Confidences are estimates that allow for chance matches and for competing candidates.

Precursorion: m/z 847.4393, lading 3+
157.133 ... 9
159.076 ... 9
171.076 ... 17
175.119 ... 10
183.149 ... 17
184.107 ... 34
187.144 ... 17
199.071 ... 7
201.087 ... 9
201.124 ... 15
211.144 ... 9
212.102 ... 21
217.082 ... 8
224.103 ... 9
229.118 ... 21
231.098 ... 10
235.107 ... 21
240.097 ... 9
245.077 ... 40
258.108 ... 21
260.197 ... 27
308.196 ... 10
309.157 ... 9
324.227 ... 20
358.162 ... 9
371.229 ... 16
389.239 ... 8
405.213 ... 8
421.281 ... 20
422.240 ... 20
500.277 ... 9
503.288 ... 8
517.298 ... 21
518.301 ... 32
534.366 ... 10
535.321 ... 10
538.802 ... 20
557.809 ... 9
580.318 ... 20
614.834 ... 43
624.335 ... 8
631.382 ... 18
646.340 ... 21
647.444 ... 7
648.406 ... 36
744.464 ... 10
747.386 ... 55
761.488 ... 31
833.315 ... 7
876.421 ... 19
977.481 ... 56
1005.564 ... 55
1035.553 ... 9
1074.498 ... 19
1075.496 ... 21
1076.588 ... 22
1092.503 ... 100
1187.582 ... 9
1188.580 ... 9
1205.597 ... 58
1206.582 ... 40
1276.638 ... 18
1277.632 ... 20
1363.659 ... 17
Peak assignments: [(260.197, "y2"), (389.239, "y3"), (517.298, "y4"), (646.340, "y5"), (747.386, "y6"), (876.421, "y7"), (977.481, "y8"), (1092.503, "y9"), (1205.597, "y10"), (1276.638, "y11"), (1363.659, "y12"), (212.102, "b2"), (309.157, "b3"), (422.240, "b4"), (535.321, "b5"), (648.406, "b6"), (761.488, "b7"), (1005.564, "b9"), (1076.588, "b10"), (371.229, "y3-H2O"), (500.277, "y4-NH3"), (1074.498, "y9-H2O"), (1075.496, "y9-NH3"), (1187.582, "y10-H2O"), (1188.580, "y10-NH3"), (405.213, "b4-NH3"), (518.301, "b5-NH3"), (631.382, "b6-NH3"), (744.464, "b7-NH3"), (184.107, "a2"), (159.076, "int SA"), (183.149, "int PI-CO"), (199.071, "int DT-H2O"), (201.087, "int EA"), (201.124, "int LD-CO"), (211.144, "int PI"), (217.082, "int DT"), (229.118, "int LD"), (231.098, "int TE"), (240.097, "int EQ-H2O"), (245.077, "int DE"), (258.108, "int EQ"), (308.196, "int PPI"), (324.227, "int PIL"), (358.162, "int LDE"), (421.281, "int PPIL"), (534.366, "int PPILL"), (1277.632, "y11 iso1")]
Assignment: NPPILLLDEATSALDTETEQEIK (99%)
Chemical formula: C110H182N26O42; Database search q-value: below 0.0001; Protein: ABC transporter, ATP-binding/permease protein (SPO2335, Q5LQZ7); Species: Ruegeria pomeroyi; Neutral mass: 2539.296 Da; Residues the ladder does not order: N1-P2, D8-E9, I22-K23

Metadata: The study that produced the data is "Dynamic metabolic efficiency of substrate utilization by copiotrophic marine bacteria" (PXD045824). Species listed for the study: Alteromonas macleodii and Ruegeria pomeroyi DSS-3. Sample details: strain: DSS-3; material: cells; medium: acetate. Proteolytic enzyme: trypsin. MS/MS acquired on Orbitrap Fusion.